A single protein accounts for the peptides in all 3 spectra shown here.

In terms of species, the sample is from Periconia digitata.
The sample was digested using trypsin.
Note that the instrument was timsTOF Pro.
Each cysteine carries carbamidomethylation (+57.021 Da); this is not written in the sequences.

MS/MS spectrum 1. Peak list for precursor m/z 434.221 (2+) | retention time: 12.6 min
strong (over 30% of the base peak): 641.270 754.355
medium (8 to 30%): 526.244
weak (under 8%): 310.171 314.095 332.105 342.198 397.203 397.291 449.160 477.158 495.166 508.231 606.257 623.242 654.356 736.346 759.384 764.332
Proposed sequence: LIDESYK
Est. probability: 0.99
Ions assigned: 310.171 y2, 397.203 y3, 526.244 y4, 641.270 y5, 754.355 y6, 342.198 b3, 508.231 y4-H2O, 736.346 y6-H2O, 314.095 int. DES-H2O, 332.105 int. DES, 495.166 int. DESY

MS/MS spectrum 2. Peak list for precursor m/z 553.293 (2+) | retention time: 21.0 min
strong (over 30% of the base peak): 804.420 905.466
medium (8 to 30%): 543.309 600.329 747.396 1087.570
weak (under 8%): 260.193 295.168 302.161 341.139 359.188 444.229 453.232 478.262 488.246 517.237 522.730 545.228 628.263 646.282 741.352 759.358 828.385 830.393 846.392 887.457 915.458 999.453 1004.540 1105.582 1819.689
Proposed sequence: TVTGFGPGEIK
Est. probability: 0.99
Ions assigned: 260.193 y2, 543.309 y5, 600.329 y6, 747.396 y7, 804.420 y8, 905.466 y9, 453.232 y9²⁺, 1004.540 y10, 359.188 b4, 846.392 b9, 887.457 y9-H2O, 444.229 y9-H2O²⁺, 488.246 b5-H2O, 828.385 b9-H2O, 1105.582 prec

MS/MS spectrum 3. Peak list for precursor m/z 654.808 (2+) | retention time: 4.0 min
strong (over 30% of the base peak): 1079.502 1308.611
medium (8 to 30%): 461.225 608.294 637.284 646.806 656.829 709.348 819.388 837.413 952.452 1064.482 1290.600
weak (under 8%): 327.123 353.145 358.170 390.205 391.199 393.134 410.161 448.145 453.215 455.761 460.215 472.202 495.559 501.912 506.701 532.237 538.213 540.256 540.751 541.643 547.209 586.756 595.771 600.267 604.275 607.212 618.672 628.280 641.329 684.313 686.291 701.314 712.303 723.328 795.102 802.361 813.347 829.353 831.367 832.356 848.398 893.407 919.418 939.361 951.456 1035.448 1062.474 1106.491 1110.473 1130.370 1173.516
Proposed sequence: TQQNQTFADQK
Est. probability: 0.99
Ions assigned: 390.205 y3, 461.225 y4, 608.294 y5, 709.348 y6, 837.413 y7, 951.456 y8, 1079.502 y9, 540.256 y9²⁺, 604.275 y10²⁺, 358.170 b3, 600.267 b5, 701.314 b6, 848.398 b7, 919.418 b8, 819.388 y7-H2O, 1062.474 y9-NH3, 595.771 y10-NH3²⁺, 831.367 b7-NH3, 1308.611 prec

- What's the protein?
  Alpha-1,4 glucan phosphorylase (PDIGIT_LOCUS213, A0A9W4XCY4).

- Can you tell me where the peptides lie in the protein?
  TVTGFGPGEIK (42-52), TQQNQTFADQK (123-133), LIDESYK (838-844).

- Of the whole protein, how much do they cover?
  Residue count: 29 covered of 891 total (3%).